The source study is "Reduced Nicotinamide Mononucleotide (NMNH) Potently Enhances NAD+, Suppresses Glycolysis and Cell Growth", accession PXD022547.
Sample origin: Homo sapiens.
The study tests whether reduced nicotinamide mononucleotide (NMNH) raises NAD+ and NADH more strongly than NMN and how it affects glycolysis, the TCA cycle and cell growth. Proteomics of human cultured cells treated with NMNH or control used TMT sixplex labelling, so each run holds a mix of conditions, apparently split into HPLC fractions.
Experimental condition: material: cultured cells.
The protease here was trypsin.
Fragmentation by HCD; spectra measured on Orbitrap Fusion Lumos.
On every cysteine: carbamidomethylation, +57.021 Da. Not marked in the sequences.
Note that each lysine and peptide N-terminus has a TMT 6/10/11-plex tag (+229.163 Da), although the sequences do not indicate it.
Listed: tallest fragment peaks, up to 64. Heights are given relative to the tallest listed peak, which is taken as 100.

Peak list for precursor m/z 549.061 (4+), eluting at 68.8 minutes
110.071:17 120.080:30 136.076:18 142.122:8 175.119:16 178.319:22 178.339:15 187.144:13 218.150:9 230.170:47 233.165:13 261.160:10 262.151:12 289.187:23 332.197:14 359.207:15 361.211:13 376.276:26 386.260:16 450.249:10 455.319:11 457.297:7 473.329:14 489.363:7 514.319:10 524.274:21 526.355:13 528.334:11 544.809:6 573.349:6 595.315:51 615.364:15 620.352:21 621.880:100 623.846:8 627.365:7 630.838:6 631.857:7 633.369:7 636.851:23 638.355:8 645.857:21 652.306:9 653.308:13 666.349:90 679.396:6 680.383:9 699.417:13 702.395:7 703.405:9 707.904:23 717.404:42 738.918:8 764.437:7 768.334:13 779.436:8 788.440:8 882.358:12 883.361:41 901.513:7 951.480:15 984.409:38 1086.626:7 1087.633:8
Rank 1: MYAALGDPKAPGLGAFR - very high
Matched intensity: 54%
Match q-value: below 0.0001
Protein match: DNA-dependent protein kinase catalytic subunit (PRKDC, P78527)
Position in protein: 3613-3629
Taxon: Homo sapiens
Order not fixed by the main ion series: G12-L13, G14-F16
Peak labels:
immonium F	120.080
immonium Y	136.076
y_1	175.119
cleaved tag	230.170
y_7^2	359.207
b_1	361.211
y_4	450.249
internal PK	455.319
b_2	524.274
internal PKA	526.355
parent-NH3^4	544.809
y_9^2	573.349
b_3	595.315
y_6	620.352
y_10^2	621.880
internal GDPK	627.365
a_4	638.355
b_4	666.349
y_11^2	679.396
b_9^2	703.405
y_12^2	707.904
y_7	717.404
b_10^2	738.918
b_5	779.436
y_8	788.440
b_7	951.480